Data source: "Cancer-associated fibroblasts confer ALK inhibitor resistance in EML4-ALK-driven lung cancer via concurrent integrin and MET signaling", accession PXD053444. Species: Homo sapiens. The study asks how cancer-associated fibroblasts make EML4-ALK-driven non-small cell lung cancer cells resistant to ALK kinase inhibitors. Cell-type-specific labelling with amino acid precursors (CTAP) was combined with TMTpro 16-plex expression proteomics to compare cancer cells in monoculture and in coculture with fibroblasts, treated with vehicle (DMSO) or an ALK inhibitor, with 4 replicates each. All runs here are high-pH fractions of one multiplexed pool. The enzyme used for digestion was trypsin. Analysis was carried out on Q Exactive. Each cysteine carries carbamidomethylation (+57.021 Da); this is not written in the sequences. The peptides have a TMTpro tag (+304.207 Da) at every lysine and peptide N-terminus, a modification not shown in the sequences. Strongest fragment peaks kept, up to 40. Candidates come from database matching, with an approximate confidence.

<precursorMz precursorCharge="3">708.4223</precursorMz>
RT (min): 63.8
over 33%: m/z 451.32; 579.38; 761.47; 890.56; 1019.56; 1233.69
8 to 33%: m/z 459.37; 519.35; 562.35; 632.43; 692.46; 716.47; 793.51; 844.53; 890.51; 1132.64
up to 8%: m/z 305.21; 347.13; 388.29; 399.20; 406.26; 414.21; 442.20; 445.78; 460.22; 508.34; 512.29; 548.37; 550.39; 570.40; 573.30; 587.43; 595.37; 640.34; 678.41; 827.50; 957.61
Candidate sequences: {"TILEEEITPTIQK": "99%"}
Modifications: only the fixed ones
Theoretical neutral mass: 2122.2382 Da
Precursor mass error: +3.2 ppm
Bonds covered: 12 of 12
Source protein: Structural maintenance of chromosomes protein 2 (SMC2, O95347)
Position in protein: 197-209
Peaks accounted for: cleaved tag = 305.21 | b1 = 406.26 | y5²⁺ = 445.78 | y1 = 451.32 | b2 = 519.35 | y2-NH3 = 562.35 | y2 = 579.38 | b3 = 632.43 | y3 = 692.46 | b4 = 761.47 | y4 = 793.51 | b5 = 890.51 | y5 = 890.56 | b6 = 1019.56 | b7 = 1132.64 | b8 = 1233.69